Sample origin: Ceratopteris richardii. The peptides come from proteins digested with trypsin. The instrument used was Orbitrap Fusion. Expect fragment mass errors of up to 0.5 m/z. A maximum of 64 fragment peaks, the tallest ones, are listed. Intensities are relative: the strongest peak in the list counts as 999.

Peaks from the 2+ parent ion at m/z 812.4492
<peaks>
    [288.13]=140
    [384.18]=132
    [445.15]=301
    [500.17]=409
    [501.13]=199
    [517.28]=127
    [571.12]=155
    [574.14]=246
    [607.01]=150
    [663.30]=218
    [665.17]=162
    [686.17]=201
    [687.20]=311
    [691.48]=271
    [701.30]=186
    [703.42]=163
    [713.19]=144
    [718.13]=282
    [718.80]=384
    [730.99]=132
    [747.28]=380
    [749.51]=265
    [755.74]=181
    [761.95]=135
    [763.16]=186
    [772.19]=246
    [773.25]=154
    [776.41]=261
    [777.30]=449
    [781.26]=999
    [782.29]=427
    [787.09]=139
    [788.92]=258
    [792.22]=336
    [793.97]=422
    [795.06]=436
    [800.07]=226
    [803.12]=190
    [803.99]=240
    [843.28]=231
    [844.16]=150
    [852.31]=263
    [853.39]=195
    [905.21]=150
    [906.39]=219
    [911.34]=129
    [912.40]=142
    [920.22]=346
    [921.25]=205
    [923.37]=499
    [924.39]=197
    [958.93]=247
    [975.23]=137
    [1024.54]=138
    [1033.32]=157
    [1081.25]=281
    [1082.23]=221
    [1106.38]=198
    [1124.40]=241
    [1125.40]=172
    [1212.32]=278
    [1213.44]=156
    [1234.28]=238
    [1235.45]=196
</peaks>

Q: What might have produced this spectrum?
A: {"LQGIMSAAAPLAPDLR": "secure"}

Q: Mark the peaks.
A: 288.13 -> y2 | 500.17 -> y4 | 571.12 -> y5 | 781.26 -> y7 | 852.31 -> y8 | 923.37 -> y9 | 1212.32 -> y12 | 663.30 -> y13++ | 755.74 -> y15++ | 701.30 -> b7 | 772.19 -> b8 | 843.28 -> b9 | 1124.40 -> b12 | 1106.38 -> b12-H2O | 803.12 -> p-H2O++ | 773.25 -> b8 isotope | 782.29 -> y7 isotope | 844.16 -> b9 isotope | 924.39 -> y9 isotope | 1125.40 -> b12 isotope | 1213.44 -> y12 isotope

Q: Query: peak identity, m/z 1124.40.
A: What appears at m/z 1124.40 is b12, namely the first 12 residues (LQGIMSAAAPLA), charge 1+.

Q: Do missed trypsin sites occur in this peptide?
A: No.